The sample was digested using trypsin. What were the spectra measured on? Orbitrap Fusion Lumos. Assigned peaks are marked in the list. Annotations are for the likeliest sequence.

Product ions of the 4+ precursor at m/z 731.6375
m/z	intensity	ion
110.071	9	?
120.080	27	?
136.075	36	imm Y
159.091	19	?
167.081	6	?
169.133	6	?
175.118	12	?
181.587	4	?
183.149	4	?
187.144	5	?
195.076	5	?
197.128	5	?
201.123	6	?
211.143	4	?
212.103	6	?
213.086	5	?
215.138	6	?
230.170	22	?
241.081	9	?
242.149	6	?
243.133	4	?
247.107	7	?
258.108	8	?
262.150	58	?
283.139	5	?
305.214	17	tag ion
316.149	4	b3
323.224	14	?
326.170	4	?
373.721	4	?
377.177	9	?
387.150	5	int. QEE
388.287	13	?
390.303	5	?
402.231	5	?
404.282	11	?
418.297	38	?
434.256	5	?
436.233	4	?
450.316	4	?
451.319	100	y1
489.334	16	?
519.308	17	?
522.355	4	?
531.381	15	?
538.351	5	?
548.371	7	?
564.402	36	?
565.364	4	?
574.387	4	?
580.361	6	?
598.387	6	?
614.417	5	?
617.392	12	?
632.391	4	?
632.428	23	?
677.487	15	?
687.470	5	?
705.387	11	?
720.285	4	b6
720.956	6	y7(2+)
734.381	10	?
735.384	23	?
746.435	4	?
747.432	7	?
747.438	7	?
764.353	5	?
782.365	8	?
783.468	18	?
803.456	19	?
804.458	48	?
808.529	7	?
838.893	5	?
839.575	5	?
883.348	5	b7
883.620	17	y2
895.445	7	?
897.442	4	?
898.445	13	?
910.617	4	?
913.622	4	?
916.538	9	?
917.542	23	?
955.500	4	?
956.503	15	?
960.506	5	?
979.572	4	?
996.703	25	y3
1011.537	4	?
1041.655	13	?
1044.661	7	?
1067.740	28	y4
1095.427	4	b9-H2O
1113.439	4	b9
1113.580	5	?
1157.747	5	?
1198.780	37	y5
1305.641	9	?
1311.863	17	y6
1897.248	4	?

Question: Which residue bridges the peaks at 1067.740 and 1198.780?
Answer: Delta = 131.040; match: methionine (M) (residue mass 131.040).

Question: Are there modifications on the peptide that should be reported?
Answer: Yes. To be listed: oxidation on M5, a TMTpro tag on K18 and a TMTpro tag on K19.

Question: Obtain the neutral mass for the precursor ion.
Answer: 2922.521 Da, where the mass equals 4 times (m/z − 1.00728).

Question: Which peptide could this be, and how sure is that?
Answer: SDLEM(ox)QYETLQEELMALK(tmtpro)K(tmtpro), probability 0.98

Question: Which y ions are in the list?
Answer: y1, y2, y3, y4, y5, y6 and y7.

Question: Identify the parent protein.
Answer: Keratin, type I cytoskeletal 9 (KRT9, P35527, Homo sapiens), residues 272 to 290.

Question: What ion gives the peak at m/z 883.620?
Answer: m/z 883.620 = y2; the last 2 residues (KK), charge 1+.

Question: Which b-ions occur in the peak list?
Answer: b3, b6, b7 and b9.